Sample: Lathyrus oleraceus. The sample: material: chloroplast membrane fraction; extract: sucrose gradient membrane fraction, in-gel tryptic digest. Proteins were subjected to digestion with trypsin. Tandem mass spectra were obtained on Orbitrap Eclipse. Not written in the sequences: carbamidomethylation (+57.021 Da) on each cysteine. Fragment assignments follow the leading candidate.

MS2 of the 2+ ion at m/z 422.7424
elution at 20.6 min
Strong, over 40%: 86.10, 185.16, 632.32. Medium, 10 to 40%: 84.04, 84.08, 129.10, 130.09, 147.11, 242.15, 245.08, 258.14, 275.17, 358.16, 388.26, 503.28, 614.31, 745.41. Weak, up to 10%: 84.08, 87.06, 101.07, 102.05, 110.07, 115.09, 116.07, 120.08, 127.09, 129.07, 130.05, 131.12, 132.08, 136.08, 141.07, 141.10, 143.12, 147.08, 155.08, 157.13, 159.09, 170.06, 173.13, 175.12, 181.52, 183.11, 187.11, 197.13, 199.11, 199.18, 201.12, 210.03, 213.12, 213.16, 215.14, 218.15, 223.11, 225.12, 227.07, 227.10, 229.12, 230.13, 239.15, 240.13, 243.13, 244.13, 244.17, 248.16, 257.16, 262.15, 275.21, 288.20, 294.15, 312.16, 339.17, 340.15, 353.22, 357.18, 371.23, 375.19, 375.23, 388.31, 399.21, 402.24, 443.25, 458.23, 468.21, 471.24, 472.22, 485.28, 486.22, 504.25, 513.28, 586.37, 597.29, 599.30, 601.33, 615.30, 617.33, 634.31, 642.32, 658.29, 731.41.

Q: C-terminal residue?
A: Residue: lysine (K).

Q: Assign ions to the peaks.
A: 147.11 = y1 +K; 275.17 = y2 +Q; 388.26 = y3 +L; 503.28 = y4 +D; 632.32 = y5 +E; 745.41 = y6 +I; 213.16 = b2 +VI; 129.10 = y1-H2O; 130.09 = y1-NH3; 257.16 = y2-H2O; 258.14 = y2-NH3; 371.23 = y3-NH3; 485.28 = y4-H2O; 614.31 = y5-H2O; 615.30 = y5-NH3; 185.16 = a2; 201.12 = internal DL-CO; 215.14 = internal IE-CO; 225.12 = internal IE-H2O; 227.07 = internal ED-H2O; 229.12 = internal DL; 242.15 = internal LQ; 243.13 = internal IE; 245.08 = internal ED; 340.15 = internal IED-H2O; 357.18 = internal DLQ; 358.16 = internal IED; 471.24 = internal IEDL; 486.22 = internal EDLQ; 84.04 = Imm-E-H2O; 84.08 = Imm-K-NH3; 86.10 = Imm-L/I; 101.07 = Imm-Q; 102.05 = Imm-E

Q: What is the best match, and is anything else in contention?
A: VIEDLQK (0.99)

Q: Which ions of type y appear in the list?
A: y1, y2, y3, y4, y5 and y6.

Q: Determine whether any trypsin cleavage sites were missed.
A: No.

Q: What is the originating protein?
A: Uncharacterized protein (KIW84_071551, A0A9D4ZTV3, Pisum sativum), residues 76 to 82.

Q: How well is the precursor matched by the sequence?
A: Calc. m/z 422.7424, error +0.1 ppm.